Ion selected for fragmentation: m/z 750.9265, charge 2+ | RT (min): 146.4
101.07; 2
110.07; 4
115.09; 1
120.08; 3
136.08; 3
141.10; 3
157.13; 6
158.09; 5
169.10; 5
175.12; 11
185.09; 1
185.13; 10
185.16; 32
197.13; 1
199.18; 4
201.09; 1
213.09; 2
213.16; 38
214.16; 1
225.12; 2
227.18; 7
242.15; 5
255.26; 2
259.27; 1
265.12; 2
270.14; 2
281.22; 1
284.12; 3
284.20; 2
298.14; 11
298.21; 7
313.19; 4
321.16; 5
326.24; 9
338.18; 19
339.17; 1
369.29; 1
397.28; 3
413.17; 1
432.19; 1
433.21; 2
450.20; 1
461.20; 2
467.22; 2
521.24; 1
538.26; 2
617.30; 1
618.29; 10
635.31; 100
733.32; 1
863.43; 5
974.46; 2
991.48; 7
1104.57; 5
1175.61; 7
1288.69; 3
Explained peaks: y5+ 635.31; b2+ 213.16; a2+ 185.16; y2+ 338.18; internal PAE 298.14; y1+ 175.12; y5-NH3+ 618.29; internal LA 185.13; b3+ 326.24; internal LL 227.18; internal LLA 298.21; y8+ 991.48; y10+ 1175.61; internal LA-CO 157.13; y9+ 1104.57; internal PA 169.10; internal LQ 242.15; y2-NH3+ 321.16; y1-NH3+ 158.09; y7+ 863.43; internal ALQ 313.19; internal LL-CO 199.18; immonium Y 136.08; internal PA-CO 141.10; b4+ 397.28; y11+ 1288.69; internal DPA 284.12; internal PAEY 461.20; immonium Q 101.07; y8-NH3+ 974.46; y4+ 538.26; internal DP 213.09; y3+ 467.22; a4+ 369.29; y4-NH3+ 521.24; internal DPAE 413.17; internal DP-CO 185.09; internal LQ-CO 214.16; y6-NH3+ 733.32; y3-NH3+ 450.20; y5-H2O+ 617.30; internal AE 201.09
Best candidate: VLLALQLDPAEYR, probability 0.99
Molecular formula: C69H113N17O20 | Calculated monoisotopic mass: 1499.8348 Da | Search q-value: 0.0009 | Order taken from the database: V1-L2, L7-D8

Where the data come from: Biological source: Mytilus galloprovincialis. Proteolytic enzyme: trypsin. For these measurements the instrument was LTQ Orbitrap Elite.